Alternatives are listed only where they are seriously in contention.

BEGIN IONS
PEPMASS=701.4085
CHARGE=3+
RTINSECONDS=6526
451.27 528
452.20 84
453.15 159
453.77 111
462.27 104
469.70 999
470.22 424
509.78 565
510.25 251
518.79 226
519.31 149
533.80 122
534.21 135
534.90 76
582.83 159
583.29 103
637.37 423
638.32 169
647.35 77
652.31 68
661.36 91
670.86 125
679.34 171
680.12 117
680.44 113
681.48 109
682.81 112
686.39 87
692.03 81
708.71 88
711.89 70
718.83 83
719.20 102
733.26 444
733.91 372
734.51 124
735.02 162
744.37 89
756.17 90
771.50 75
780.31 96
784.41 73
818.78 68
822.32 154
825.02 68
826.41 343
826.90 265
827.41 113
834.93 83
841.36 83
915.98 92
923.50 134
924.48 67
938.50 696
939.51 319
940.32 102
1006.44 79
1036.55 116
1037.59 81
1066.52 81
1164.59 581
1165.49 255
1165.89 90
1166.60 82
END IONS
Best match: [+304.2071]-EFQLTLQPGFWK[+304.2071]
Reliability: near certain
Molecular formula: C89[13C]14H154N18[15N]4O24
Theoretical neutral mass: 2101.1857 Da
Precursor error: +8.5 ppm
Explained intensity: 56%
Bond coverage: 8 of 11
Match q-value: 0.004
Fragment matches: y1 451.27 | y1 13C 452.20 | y5²⁺ 469.70 | b6-H2O²⁺ 509.78 | b6²⁺ 518.79 | y6²⁺ 533.80 | b7²⁺ 582.83 | y2 637.37 | y2 13C 638.32 | b10²⁺ 733.26 | y3 784.41 | b11²⁺ 826.41 | y11²⁺ 834.93 | y4 841.36 | b5 923.50 | b5 13C 924.48 | y5 938.50 | y5 13C 939.51 | b6 1036.55 | b6 13C 1037.59 | y6 1066.52 | b7 1164.59 | b7 13C 1165.49

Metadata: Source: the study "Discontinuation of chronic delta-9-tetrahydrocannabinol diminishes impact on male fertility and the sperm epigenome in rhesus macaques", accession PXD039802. Biological source: Macaca mulatta. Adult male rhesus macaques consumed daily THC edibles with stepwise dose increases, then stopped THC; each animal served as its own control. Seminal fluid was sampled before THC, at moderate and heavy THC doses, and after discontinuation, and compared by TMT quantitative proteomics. Seminal fluid proteins digested on S-Trap micro with trypsin, labelled with TMTpro 18-plex in two plexes with pooled references; 2D reversed-phase fractionation (20 fractions), 140-min LC, Orbitrap Fusion SPS-MS3. Conditions of this sample: run type: fraction series; material: seminal fluid; mixed conditions: pre-THC, moderate THC, heavy THC and post-discontinuation samples plus pooled reference. Cleaved with trypsin. Spectra were acquired on Orbitrap Fusion. The fragment scans are low resolution (about ±0.5 m/z).